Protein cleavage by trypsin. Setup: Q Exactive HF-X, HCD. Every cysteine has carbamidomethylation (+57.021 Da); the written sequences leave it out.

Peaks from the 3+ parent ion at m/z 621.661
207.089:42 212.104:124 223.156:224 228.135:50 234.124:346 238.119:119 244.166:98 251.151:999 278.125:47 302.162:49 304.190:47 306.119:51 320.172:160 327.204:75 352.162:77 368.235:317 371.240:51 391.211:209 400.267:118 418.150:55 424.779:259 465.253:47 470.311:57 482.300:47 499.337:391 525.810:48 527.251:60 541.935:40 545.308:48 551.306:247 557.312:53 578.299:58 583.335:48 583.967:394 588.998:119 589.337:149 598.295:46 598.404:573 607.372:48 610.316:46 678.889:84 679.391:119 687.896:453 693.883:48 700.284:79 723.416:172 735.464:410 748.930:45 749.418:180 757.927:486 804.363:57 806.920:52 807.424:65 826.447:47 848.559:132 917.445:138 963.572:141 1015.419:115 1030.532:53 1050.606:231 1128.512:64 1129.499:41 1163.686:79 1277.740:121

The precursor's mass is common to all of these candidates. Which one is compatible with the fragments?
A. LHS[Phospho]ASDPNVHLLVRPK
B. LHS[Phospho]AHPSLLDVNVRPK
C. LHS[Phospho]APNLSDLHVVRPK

Choice C (LHS[Phospho]APNLSDLHVVRPK).

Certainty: confident, 99%
Peak identities:
y2 244.166
y3 400.267
y4 499.337
y5 598.404
y6 735.464
y6(2+) 368.235
y7 848.559
y7(2+) 424.779
y8 963.572
y9 1050.606
y9(2+) 525.810
y10 1163.686
y11 1277.740
y12(2+) 687.896
y13(2+) 723.416
y14(2+) 806.920
y15(3+) 583.967
b2 251.151
b3 418.150
b6 700.284
b9 1015.419
b10 1128.512
y12-H2O(2+) 678.889
y12-NH3(2+) 679.391
y14-H3PO4(2+) 757.927
b3-H3PO4 320.172
b4-H3PO4 391.211
b9-H3PO4 917.445
b10-H3PO4 1030.532
a2 223.156
parent-H3PO4(3+) 588.998
PN internal 212.104
NL internal 228.135
PNLSD internal 527.251
parent-H3PO4(3+) M+1 589.337
y14(2+) M+1 807.424